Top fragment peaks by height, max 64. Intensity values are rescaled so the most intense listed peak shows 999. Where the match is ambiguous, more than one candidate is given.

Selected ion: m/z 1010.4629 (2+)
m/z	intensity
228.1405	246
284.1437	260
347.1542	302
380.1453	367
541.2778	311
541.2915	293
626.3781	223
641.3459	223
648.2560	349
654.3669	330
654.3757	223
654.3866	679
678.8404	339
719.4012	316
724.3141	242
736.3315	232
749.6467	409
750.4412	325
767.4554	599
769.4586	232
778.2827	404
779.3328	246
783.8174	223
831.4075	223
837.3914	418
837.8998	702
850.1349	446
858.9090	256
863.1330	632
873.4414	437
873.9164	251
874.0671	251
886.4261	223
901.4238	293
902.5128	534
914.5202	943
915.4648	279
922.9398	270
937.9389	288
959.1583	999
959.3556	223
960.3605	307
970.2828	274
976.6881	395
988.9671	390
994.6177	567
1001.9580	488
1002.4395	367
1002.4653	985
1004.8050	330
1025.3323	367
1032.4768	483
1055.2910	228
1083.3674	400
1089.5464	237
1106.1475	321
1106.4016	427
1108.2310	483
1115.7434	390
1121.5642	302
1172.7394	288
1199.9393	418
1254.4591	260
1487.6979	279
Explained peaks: 347.1542 y4, 648.2560 y7, 1106.4016 y11, 541.2778 b5, 654.3669 b6, 767.4554 b7, 914.5202 b8, 1487.6979 b13, 837.3914 b15++, 901.4238 b17++, 1001.9580 precursor-NH3++, 837.8998 b15++ isotope, 1002.4653 precursor-NH3++ isotope
Peptide candidates:
1. ARQNALLFAEEEDGEAGAE	0.90
Modified residues: none
Calculated mass: 2018.9181 Da
Mass error: -3.4 ppm
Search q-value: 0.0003
Source protein: Neurosecretory protein VGF (Vgf, Q0VGU4)
Residues: 401-419
Observed mass: 2018.911 Da
Residues the ladder does not order: A1-A5, A9-E12, G14-E15, A16-G17, A18-E19

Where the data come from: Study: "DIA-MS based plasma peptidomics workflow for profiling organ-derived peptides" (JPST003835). Source species: Mus musculus. Enzyme field: none; sample not digested. These spectra were measured on timsTOF HT.